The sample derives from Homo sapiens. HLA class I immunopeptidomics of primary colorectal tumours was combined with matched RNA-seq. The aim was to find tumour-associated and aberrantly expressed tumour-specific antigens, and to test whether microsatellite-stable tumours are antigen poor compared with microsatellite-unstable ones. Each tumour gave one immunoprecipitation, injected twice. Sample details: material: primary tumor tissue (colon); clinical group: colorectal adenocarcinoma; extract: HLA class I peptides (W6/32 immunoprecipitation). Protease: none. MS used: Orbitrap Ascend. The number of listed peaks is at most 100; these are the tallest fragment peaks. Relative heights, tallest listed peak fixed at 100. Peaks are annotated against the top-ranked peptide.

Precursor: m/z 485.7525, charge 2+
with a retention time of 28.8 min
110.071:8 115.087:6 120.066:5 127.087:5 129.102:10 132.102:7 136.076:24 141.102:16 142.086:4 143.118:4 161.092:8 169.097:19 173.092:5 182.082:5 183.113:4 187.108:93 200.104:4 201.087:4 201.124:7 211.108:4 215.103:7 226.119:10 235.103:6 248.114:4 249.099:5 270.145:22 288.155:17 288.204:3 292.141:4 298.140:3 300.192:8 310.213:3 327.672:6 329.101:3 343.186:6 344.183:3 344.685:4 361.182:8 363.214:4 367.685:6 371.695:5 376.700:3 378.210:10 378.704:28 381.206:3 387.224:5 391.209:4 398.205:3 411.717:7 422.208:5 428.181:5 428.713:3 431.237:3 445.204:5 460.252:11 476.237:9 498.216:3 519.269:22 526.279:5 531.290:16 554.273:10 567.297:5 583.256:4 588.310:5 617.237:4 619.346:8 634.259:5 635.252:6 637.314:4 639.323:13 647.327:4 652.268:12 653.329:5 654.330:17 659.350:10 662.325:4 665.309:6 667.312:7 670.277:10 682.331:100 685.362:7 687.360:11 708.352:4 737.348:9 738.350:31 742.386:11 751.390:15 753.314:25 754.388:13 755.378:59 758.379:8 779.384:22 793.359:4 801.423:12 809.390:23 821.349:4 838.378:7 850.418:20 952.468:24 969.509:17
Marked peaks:
y3 361.182
y4 460.252
y5 531.290
y6 588.310
y7 685.362
y7 2+ 343.186
y8 742.386
y8 2+ 371.695
b2-H2O 211.108
b5-H2O 422.208
a2 201.124
Likeliest peptide: EVGPGAVGER
Assignment confidence: 90%
Lower-ranked matches: none
Modified residues: none; Formula: C40H67N13O15; Monoisotopic mass: 969.4880 Da; Precursor error: +2.6 ppm; Bonds covered: 6 of 9; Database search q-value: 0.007; From protein: Lysine-specific histone demethylase 1A (KDM1A, O60341); Residues: 49-58; Organism: Homo sapiens; Neutral mass: 969.490 Da